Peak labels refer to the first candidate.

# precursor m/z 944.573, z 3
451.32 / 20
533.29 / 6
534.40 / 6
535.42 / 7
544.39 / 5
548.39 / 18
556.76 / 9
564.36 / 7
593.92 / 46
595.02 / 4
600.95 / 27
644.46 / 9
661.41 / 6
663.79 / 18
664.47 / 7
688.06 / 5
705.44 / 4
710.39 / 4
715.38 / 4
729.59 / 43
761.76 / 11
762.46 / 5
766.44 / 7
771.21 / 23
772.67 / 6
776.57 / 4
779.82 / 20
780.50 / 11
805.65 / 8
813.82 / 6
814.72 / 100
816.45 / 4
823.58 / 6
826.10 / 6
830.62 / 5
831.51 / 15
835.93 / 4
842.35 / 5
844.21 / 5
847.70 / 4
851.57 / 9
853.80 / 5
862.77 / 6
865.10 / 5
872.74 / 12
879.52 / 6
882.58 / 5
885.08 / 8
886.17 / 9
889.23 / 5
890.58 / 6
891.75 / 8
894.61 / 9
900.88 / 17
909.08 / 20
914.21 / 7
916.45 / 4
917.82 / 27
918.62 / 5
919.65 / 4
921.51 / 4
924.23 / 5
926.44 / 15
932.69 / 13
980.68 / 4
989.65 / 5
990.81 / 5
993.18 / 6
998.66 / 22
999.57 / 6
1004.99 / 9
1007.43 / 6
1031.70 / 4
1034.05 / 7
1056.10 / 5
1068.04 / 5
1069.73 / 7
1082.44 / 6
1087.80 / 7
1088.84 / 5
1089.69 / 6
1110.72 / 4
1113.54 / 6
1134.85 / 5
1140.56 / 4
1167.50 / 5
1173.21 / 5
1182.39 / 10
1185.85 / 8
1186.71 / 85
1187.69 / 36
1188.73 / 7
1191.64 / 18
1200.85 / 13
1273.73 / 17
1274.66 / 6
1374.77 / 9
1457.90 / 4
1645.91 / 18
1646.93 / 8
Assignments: 451.32 -> y1 +K(+304.21), 564.36 -> y2 +I, 766.44 -> y4 +DS, 879.52 -> y5 +L, 1089.69 -> y7 +PL, 1186.71 -> y8 +P, 593.92 -> y8 2+, 1273.73 -> y9 +S, 1374.77 -> y10 +T, 816.45 -> y13 2+ +SGI, 776.57 -> b5, 1200.85 -> b9, 600.95 -> b9 2+, 644.46 -> b10 2+ +S, 1457.90 -> b12 +GI, 729.59 -> b12 2+, 779.82 -> b13 2+ +T, 1645.91 -> b14 +S, 823.58 -> b14 2+, 1191.64 -> b21 2+, 1069.73 -> b8-H2O, 663.79 -> b11-H2O 2+, 771.21 -> b13-H2O 2+, 814.72 -> b14-H2O 2+, 1182.39 -> b21-H2O 2+, 1187.69 -> y8 M+1, 1274.66 -> y9 M+1, 1646.93 -> b14 M+1
Likeliest peptide: (+304.21)-LIASSPTLISGITSPPLLDSIK(+304.21) (high, 99%)
Modified residues: a TMTpro tag on the N-terminus and a TMTpro tag on K22 | Molecular formula: C117[13C]14H225N25[15N]4O38 | Bonds covered: 11 of 21 | From protein: Zinc finger protein 362 (ZNF362, Q5T0B9)

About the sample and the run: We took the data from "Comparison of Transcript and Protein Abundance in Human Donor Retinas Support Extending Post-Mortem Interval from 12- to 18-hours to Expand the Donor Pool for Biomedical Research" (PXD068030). Biological source: Homo sapiens. Sample conditions: material: retina (macular punch inferior to fovea); mixed in multiplex: post-mortem interval 12 h and 18 h, 7 donors; fraction: high pH fraction 35% acetonitrile. Digest: trypsin. Instrument = Orbitrap Eclipse; fragmentation = CID. Expect fragment mass errors of up to 0.5 m/z.